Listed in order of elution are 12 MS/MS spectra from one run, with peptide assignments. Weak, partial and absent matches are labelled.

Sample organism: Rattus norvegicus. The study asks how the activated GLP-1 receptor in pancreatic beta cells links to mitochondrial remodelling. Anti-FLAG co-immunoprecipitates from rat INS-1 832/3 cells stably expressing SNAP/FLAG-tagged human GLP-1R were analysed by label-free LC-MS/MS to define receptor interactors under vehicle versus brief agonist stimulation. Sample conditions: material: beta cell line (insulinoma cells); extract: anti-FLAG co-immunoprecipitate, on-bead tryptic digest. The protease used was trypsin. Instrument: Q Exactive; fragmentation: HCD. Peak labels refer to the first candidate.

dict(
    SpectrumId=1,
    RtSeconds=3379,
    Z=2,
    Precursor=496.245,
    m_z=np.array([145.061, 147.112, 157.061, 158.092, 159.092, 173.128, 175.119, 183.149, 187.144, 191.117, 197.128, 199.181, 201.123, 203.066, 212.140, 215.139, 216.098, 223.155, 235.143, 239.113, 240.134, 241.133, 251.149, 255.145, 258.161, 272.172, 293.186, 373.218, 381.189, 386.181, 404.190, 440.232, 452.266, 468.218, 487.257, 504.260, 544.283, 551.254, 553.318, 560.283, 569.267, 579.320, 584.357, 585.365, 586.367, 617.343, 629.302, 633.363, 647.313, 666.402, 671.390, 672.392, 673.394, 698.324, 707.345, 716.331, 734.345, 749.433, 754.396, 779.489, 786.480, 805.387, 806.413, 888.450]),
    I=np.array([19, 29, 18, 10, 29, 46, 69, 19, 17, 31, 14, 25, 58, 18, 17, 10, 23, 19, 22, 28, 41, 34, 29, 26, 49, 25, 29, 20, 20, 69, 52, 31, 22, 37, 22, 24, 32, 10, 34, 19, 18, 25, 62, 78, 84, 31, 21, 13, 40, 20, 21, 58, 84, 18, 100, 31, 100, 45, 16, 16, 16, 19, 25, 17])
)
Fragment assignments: none
Putative peptide: unknown

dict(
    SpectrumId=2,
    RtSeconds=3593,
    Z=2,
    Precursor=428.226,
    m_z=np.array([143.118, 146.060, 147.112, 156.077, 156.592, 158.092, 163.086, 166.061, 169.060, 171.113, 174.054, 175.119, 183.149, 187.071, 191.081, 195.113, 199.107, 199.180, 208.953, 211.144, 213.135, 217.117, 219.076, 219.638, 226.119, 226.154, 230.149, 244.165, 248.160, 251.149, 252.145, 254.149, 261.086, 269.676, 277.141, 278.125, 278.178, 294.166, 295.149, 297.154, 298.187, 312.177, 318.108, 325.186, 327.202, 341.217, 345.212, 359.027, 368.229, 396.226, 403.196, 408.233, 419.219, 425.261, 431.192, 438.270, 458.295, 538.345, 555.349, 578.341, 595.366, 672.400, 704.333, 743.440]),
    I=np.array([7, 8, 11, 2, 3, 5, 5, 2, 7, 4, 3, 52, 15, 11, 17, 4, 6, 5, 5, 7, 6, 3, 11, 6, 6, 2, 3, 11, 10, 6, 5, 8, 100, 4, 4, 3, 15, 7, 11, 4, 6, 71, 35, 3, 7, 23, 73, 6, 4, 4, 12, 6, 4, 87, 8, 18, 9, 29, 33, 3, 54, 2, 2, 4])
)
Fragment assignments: none
Putative peptide: no confident match

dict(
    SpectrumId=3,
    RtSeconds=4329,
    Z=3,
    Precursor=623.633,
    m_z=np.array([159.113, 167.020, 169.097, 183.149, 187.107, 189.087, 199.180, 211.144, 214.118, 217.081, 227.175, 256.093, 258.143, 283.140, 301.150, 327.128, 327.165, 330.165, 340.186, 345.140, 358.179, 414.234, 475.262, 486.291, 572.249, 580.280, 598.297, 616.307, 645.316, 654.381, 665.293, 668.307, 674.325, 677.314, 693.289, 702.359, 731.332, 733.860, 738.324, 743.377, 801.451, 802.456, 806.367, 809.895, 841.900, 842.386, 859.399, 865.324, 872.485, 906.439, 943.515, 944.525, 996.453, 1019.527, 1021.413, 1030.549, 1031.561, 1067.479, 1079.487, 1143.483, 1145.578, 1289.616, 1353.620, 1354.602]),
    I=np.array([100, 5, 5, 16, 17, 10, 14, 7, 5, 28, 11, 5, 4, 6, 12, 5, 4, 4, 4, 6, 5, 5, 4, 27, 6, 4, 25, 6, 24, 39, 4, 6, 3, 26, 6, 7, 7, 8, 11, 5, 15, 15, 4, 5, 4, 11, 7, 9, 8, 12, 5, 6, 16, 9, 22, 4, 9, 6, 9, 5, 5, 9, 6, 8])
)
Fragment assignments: none
Putative peptide: not identified

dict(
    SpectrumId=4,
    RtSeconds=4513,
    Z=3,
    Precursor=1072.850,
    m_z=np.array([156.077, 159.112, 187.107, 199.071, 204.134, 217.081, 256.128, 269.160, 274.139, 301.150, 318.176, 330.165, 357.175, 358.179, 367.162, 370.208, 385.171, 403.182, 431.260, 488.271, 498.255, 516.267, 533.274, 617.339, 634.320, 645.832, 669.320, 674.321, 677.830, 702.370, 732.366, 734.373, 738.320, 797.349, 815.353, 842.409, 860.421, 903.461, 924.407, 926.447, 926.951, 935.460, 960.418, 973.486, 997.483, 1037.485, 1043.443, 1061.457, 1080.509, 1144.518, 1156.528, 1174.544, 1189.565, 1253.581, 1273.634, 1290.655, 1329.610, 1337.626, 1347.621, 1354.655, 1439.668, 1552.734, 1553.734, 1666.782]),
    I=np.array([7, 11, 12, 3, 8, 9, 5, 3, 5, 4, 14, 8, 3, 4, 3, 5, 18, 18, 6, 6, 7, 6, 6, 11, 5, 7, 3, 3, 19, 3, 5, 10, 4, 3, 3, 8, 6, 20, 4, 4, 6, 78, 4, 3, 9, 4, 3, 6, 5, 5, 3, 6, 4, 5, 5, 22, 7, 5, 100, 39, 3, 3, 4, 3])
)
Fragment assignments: none
Putative peptide: none found

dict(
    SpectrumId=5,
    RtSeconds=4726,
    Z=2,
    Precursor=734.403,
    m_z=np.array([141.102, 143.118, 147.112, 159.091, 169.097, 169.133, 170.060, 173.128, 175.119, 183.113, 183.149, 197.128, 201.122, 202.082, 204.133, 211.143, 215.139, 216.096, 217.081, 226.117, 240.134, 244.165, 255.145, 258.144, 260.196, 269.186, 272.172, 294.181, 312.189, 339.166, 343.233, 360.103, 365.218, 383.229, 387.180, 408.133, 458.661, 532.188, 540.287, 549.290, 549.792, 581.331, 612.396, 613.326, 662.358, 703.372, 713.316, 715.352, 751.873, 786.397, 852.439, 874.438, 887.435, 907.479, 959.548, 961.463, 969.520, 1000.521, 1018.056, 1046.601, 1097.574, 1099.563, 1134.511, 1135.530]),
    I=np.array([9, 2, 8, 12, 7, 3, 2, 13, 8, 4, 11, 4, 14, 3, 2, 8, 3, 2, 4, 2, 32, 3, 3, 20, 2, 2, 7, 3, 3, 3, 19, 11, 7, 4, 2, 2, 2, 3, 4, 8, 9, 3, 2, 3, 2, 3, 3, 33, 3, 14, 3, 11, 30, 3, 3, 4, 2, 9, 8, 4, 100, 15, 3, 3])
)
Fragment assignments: 175.119: y1 +R, 272.172: y2 +P, 715.352: y6, 786.397: y7 +A, 887.435: y8 +T, 1000.521: y9 +L, 1097.574: y10 +P, 549.290: y10++, 201.122: b2 +LS, 258.144: b3 +G, 255.145: y2-NH3, 540.287: y10-H2O++, 183.113: b2-H2O, 240.134: b3-H2O, 173.128: a2, 141.102: AP-CO internal, 169.097: AP internal, 183.149: LP-CO internal, 197.128: LT-H2O internal, 211.143: LP internal, 215.139: LT internal, 216.096: QS internal, 226.117: PQ internal, 294.181: PLT-H2O internal, 312.189: PLT internal, 383.229: PLTA internal, 549.792: y10++ 13C
Putative peptide: LSGLPLTAPQSMPR
Reliability: secure
Cleavages seen: 9 of 13
Source protein: G-2 and S-phase expressed 1 (Gtse1, A0A8I6GJ39)
Residues: 546-559

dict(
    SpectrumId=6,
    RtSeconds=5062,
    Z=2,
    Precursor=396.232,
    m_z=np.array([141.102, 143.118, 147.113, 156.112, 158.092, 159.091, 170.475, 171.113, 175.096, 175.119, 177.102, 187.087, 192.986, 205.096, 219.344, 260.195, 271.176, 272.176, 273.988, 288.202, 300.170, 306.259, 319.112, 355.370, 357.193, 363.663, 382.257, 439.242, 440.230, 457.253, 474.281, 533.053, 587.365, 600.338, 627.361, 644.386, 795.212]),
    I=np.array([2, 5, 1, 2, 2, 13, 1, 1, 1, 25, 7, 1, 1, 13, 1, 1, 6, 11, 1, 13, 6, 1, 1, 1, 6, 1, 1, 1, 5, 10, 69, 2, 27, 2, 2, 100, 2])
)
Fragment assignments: 147.113: y1 +K, 260.195: y2 +I, 587.365: y5 +GRN, 644.386: y6 +G, 205.096: b2 +FG, 627.361: y6-NH3, 187.087: b2-H2O, 177.102: a2
Putative peptide: FGGRNIK
Reliability: outside chance

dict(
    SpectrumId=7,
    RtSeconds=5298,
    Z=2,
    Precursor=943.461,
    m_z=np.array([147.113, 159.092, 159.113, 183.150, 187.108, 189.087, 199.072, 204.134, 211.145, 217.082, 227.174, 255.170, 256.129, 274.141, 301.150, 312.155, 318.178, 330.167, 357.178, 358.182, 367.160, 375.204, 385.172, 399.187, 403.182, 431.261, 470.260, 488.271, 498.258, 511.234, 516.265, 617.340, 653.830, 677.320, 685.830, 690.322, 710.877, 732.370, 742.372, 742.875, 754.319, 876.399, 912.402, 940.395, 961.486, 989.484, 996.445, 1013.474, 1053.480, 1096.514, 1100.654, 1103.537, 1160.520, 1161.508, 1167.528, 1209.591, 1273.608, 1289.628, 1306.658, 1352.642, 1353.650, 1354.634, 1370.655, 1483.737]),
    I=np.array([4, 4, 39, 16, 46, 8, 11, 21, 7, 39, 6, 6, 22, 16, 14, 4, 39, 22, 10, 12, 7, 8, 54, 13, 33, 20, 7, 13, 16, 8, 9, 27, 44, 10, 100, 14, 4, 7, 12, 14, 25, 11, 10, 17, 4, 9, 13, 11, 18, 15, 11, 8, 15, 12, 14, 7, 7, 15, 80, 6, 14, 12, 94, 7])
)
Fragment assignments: none
Putative peptide: not identified

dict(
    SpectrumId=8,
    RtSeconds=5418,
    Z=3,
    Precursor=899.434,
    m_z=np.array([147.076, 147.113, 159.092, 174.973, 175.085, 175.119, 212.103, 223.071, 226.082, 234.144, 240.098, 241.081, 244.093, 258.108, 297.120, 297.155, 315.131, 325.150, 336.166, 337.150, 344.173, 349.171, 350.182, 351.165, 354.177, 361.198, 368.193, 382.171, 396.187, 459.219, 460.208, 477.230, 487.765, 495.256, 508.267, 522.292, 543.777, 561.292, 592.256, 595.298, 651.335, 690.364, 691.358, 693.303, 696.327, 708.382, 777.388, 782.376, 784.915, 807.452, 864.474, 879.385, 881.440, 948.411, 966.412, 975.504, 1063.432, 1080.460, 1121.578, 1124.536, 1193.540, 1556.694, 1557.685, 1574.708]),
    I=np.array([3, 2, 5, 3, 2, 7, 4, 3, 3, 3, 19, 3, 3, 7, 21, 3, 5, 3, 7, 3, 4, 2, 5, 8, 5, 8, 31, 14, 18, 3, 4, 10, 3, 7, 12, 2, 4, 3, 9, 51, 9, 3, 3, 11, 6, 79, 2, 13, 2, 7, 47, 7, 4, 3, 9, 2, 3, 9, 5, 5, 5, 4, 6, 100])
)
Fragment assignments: none
Putative peptide: none found

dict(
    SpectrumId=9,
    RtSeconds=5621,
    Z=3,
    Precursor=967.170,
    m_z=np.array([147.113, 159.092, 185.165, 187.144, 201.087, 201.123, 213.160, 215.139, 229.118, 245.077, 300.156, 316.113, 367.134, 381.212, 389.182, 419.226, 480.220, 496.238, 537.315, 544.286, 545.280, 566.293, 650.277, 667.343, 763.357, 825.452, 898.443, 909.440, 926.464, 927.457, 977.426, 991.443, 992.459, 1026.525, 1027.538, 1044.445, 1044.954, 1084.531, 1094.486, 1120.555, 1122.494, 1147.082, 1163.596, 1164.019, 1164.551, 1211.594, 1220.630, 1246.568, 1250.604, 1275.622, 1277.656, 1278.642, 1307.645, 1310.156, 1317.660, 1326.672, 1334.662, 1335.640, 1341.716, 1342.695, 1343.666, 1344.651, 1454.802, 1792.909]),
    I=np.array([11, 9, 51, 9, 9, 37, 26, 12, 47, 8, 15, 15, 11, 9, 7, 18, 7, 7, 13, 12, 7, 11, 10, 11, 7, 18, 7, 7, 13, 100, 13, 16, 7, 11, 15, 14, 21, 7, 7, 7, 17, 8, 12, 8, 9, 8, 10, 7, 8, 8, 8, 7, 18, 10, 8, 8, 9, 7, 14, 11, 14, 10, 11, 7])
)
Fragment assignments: none
Putative peptide: not identified

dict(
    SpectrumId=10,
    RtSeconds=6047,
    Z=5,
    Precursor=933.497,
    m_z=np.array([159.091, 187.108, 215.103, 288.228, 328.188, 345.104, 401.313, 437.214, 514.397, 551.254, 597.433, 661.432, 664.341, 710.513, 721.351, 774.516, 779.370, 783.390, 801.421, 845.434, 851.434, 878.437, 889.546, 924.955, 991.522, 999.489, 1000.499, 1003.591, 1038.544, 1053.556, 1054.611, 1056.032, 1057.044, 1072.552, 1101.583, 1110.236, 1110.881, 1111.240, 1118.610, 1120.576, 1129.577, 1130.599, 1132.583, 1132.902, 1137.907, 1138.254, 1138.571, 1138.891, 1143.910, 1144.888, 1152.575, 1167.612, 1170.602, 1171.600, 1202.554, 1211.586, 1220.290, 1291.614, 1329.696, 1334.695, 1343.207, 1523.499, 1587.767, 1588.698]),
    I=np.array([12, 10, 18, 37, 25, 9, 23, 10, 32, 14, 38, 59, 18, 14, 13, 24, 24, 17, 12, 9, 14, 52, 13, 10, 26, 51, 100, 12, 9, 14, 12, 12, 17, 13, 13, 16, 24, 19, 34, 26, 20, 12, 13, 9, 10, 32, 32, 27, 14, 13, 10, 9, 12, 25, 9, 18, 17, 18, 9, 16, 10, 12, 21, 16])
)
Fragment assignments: none
Putative peptide: unknown

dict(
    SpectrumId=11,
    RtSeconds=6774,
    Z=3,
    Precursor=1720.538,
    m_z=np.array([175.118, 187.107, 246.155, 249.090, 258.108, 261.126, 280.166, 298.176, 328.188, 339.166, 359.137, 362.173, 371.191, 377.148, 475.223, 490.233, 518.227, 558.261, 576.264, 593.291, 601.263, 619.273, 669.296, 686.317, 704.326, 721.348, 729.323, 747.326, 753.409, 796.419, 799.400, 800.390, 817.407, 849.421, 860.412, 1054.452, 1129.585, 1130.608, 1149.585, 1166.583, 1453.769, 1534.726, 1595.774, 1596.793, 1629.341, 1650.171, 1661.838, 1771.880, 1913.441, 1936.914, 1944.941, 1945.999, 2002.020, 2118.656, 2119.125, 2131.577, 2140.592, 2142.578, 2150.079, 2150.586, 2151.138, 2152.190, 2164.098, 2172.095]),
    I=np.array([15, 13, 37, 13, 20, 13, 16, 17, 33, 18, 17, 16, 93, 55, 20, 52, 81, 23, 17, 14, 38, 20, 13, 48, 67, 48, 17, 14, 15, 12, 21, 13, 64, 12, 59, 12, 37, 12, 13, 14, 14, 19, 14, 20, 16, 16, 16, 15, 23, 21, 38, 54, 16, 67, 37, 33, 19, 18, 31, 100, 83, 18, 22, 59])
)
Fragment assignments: none
Putative peptide: unassigned

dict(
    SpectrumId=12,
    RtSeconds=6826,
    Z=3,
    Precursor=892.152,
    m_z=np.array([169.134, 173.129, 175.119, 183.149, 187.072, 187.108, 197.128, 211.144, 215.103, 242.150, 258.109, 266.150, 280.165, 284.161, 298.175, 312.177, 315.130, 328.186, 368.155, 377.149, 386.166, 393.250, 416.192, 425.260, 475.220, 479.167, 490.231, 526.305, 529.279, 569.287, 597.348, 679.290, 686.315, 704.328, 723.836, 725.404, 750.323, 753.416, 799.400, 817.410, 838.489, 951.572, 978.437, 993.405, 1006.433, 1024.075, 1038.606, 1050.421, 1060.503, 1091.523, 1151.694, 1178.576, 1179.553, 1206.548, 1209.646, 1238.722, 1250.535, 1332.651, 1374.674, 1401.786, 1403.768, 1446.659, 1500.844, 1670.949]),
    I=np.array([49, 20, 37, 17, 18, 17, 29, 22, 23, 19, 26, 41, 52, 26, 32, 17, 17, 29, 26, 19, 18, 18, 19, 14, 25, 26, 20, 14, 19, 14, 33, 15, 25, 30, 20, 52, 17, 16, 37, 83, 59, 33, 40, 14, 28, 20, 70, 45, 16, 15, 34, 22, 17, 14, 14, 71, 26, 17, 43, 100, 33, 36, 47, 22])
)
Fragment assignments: none
Putative peptide: no reliable match